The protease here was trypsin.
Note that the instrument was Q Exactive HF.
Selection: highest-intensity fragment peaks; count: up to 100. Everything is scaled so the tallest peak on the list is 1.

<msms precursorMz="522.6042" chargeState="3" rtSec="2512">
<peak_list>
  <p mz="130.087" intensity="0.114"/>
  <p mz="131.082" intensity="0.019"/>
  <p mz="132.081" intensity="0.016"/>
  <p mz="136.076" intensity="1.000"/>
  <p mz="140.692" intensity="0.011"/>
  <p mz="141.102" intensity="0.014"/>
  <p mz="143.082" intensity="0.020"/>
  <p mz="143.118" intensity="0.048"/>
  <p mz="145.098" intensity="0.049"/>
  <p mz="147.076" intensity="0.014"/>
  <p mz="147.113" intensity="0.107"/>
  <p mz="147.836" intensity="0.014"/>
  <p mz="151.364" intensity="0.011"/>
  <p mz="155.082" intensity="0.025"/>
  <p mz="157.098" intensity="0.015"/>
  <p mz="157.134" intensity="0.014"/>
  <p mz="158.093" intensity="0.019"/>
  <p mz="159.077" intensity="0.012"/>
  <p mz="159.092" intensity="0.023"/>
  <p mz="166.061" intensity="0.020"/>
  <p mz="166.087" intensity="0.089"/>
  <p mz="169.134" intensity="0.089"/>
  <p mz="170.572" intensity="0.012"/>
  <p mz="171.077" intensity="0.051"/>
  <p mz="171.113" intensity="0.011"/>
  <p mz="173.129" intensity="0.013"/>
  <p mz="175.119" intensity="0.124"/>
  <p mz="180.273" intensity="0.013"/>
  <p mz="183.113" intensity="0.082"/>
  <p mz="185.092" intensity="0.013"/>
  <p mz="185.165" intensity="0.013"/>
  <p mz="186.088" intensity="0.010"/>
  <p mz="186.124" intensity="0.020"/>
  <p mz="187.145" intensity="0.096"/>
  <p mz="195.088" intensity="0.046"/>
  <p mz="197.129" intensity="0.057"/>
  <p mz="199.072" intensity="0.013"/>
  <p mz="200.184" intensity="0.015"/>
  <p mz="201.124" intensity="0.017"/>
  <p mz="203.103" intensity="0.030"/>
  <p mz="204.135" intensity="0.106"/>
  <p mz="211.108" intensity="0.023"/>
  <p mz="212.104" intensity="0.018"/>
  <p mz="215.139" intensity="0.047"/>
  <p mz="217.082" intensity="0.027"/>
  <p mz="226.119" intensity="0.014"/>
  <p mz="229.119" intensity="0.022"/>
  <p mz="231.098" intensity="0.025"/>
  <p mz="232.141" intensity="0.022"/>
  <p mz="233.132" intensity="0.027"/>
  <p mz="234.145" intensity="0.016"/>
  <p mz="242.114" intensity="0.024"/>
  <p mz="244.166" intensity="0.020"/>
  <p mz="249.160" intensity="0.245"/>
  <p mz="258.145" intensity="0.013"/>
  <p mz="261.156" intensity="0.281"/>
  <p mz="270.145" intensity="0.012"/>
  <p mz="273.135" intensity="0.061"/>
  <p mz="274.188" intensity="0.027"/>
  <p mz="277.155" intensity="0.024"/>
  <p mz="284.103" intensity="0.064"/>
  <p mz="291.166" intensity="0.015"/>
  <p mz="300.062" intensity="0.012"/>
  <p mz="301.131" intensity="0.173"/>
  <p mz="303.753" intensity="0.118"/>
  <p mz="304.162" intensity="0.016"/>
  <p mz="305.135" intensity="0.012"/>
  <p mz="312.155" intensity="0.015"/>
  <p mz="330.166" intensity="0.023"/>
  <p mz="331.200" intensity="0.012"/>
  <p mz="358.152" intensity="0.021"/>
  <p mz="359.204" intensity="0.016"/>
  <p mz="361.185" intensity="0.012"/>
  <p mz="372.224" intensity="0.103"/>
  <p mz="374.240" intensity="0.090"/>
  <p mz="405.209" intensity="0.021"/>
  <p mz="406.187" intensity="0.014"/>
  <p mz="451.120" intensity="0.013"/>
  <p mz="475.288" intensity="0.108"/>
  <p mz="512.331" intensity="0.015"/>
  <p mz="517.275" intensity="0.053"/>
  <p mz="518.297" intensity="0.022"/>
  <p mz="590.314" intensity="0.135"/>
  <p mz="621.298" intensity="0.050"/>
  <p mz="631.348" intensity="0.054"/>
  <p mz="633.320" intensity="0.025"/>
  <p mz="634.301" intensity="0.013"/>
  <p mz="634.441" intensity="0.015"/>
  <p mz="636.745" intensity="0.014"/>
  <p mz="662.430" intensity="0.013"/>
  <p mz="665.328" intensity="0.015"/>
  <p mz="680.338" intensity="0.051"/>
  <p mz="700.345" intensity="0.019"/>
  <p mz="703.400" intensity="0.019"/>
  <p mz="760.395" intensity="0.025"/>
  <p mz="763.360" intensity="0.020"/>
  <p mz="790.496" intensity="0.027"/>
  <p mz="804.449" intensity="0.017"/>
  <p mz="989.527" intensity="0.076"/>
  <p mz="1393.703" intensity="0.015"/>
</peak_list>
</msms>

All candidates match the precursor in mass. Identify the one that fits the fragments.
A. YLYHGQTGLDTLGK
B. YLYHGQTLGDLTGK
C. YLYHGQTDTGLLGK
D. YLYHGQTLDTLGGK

It is D, YLYHGQTLDTLGGK. The matched b and y ions number 7 for A, 8 for B, 8 for C and 12 for D.

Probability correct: 99%
Fragment annotation: immonium Y at 136.08, y3 at 261.16, a2 at 249.16, internal YH at 301.13, y6 at 590.31, y1-NH3 at 130.09, y5 at 475.29, y1 at 147.11, y2 at 204.14, internal TL-CO at 187.15, y4 at 374.24, y10 at 989.53, internal YH-CO at 273.14, internal TL-H2O at 197.13, internal LG-CO at 143.12, internal TL at 215.14, internal HG at 195.09, internal DT at 217.08, b2 at 277.16, internal TLD at 330.17, internal LD at 229.12, internal YHG at 358.15, y2-H2O at 186.12, y3++ at 131.08, internal GQ-CO at 158.09, y7 at 703.40, internal LD-CO at 201.12, y8 at 804.45, internal TLD-H2O at 312.16, b5 at 634.30, internal DT-H2O at 199.07, internal LG at 171.11, internal GQ at 186.09